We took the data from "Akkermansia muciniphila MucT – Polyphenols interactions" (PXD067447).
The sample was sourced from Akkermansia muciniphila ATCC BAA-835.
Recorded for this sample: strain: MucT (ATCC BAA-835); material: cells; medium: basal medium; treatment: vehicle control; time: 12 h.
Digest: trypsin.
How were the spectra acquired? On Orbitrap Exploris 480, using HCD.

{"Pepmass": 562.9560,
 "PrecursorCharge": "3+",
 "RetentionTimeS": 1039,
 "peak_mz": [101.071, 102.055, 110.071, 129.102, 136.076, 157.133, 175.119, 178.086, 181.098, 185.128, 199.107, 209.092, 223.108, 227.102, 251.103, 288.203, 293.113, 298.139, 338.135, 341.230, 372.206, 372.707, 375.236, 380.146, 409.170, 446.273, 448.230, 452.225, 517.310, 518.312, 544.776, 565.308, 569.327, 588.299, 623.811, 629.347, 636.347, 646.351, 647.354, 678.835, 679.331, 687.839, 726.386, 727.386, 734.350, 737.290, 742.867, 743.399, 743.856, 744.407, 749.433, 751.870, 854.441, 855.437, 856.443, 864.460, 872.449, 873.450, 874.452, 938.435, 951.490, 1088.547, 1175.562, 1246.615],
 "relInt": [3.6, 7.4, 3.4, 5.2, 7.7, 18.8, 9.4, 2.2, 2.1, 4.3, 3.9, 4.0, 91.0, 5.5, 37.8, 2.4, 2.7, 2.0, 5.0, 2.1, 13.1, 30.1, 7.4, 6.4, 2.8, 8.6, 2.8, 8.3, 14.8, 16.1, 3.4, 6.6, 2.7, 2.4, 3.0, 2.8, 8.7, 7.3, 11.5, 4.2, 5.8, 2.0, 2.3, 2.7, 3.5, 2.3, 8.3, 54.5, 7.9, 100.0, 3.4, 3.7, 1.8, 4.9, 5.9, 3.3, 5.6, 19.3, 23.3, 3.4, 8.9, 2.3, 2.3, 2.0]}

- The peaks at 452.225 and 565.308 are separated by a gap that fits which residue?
  Between the peaks lies a gap of 113.083, matching leucine or isoleucine (L/I), for which the residue mass is 113.084.

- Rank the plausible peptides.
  {"AIQQASHSDIAIYNR": "99%"}

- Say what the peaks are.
  101.07 [imm(Q)], 110.07 [imm(H)], 136.08 [imm(Y)], 157.13 [a2], 175.12 [y1], 185.13 [b2], 452.23 [y3], 544.78 [y9^2], 565.31 [y4], 588.30 [y10^2], 623.81 [y11^2], 636.35 [y5], 678.84 [y12-H2O^2], 679.33 [y12-NH3^2], 687.84 [y12^2], 742.87 [y13-H2O^2], 749.43 [y6], 751.87 [y13^2], 864.46 [y7], 938.44 [b9], 951.49 [y8], 1088.55 [y9], 1246.62 [y11]
Probably mixed in: SYEPEAASLR/2 at m/z 561.78, with 251.10 [b2], 288.20 [y2], 375.24 [y3], 380.15 [b3], 446.27 [y4], 517.31 [y5], 646.35 [y6], 743.40 [y7], 872.45 [y8]